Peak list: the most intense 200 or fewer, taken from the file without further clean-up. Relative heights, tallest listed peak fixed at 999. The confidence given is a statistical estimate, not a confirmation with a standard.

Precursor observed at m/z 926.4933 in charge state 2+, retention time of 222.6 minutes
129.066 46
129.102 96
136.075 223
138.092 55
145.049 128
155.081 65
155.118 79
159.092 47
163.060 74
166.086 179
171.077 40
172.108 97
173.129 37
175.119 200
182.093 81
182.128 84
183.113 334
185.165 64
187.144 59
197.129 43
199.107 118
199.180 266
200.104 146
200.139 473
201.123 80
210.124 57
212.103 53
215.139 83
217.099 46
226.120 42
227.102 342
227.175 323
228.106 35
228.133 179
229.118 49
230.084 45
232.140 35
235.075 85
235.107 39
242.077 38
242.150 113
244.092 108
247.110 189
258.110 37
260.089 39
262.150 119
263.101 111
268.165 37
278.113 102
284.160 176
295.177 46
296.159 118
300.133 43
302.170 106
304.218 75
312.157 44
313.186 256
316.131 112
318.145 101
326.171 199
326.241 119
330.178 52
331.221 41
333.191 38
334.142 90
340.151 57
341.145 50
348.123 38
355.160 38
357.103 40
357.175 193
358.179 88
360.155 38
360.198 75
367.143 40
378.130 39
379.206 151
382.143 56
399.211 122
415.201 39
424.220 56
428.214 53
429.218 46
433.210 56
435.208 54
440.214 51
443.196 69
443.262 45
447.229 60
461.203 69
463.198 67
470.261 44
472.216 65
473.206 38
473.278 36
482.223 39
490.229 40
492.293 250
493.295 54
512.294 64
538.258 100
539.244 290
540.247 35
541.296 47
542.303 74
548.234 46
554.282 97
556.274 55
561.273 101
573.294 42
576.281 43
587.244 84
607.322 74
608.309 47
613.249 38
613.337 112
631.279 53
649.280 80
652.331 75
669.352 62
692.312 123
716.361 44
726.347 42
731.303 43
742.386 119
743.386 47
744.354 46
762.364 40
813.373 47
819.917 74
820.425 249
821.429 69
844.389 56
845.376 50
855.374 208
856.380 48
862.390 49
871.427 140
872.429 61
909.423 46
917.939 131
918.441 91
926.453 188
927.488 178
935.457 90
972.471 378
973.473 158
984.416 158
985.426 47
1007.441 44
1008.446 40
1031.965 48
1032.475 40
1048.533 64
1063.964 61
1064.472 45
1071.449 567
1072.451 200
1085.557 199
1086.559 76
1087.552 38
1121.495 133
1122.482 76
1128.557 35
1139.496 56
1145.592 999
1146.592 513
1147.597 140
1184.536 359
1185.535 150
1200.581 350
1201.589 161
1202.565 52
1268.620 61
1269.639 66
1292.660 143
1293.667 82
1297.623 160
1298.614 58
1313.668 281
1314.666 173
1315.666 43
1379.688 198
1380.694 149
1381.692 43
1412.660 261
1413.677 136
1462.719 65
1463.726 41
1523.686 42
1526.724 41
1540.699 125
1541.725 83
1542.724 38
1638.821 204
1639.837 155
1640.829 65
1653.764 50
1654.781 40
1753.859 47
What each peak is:
- y1, 175.119
- y3, 379.206
- y4, 492.293
- y5, 607.322
- y7, 820.425
- y8, 935.457
- y9, 1048.533
- y10, 1145.592
- y10++, 573.294
- y11, 1292.660
- y12, 1379.688
- y13, 1526.724
- b2, 227.175
- b3, 326.241
- b4, 473.278
- b5-H2O, 542.303
- b10-H2O, 1128.557
- a2, 199.180
- VM(ox)S-H2O internal, 316.131
- PLD internal, 326.171
- VM(ox)S internal, 334.142
- M(ox)SF internal, 382.143
- DIGF internal, 433.210
- PLDN internal, 440.214
- y4 13C, 493.295
- y7 13C, 821.429
- y10 13C, 1146.592
- y10 13C2, 1147.597
- y11 13C, 1293.667
- y12 13C, 1380.694
- y12 13C2, 1381.692
Putative peptide: IIVM(ox)SFPLDNVDIGFR (0.90)
Mods: oxidation on M4
Formula: C85H134N20O24S
Bonds covered: 12 of 15
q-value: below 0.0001
Taxon: Callithrix jacchus
Measured neutral mass: 1850.972 Da
Order taken from the database: N10-V11, G14-F15
Another precursor seems to contribute: QALQDLLSEYMNNTGR/2 at m/z 926.95, with b2 200.104, y2 232.140, b3 313.186, y4 447.229, b5 556.274, y5 561.273, b6 669.352, y6 692.312, y7 855.374, y8 984.416, y9 1071.449, y10 1184.536, y11 1297.623, y13 1540.699

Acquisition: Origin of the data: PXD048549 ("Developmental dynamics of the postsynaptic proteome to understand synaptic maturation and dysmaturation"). The study's record names Callithrix jacchus and Mus musculus. Experimental condition: health: normal; time: adult; extract: postsynaptic density fraction. The protein sample was treated with trypsin for digestion. Fragmentation by HCD; spectra measured on Q Exactive HF-X.